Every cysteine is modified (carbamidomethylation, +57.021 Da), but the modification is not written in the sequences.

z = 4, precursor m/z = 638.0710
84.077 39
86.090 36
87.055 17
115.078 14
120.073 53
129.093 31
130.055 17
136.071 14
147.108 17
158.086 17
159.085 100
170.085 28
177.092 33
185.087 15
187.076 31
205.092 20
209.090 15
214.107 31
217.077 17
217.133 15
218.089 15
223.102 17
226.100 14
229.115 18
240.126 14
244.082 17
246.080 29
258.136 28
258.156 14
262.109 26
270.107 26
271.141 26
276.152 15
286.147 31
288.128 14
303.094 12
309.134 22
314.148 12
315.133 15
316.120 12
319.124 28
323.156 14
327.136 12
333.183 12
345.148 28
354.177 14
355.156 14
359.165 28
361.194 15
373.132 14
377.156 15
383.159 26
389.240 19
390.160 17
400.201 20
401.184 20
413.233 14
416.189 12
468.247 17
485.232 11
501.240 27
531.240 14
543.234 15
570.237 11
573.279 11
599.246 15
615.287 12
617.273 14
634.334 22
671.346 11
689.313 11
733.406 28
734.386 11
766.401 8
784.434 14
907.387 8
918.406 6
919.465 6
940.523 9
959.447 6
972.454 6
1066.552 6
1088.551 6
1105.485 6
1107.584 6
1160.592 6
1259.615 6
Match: LKNEEIGVGFNAATGEWVNMIEK
Probability correct: 90%
Also possible: n/a
Mods: none | Theoretical neutral mass: 2548.2632 Da | Cleavages seen: 7 of 22 | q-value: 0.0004 | Organism: Bacillus subtilis | Measured neutral mass: 2548.255 Da
What each peak is: 733.406 is y6, 634.334 is y5, 389.240 is y3, 468.247 is b4-NH3, 276.152 is y2, 784.434 is b7, 940.523 is b9, 766.401 is b7-H2O, 919.465 is y7, 1088.551 is y20-H2O(2+), 1259.615 is y11-H2O

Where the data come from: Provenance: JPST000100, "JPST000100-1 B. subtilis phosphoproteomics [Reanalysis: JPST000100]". Species: Bacillus subtilis. Conditions of this sample: extract: phosphopeptide enrichment. Proteins were cut into peptides with trypsin. Source instrument: TripleTOF 5600.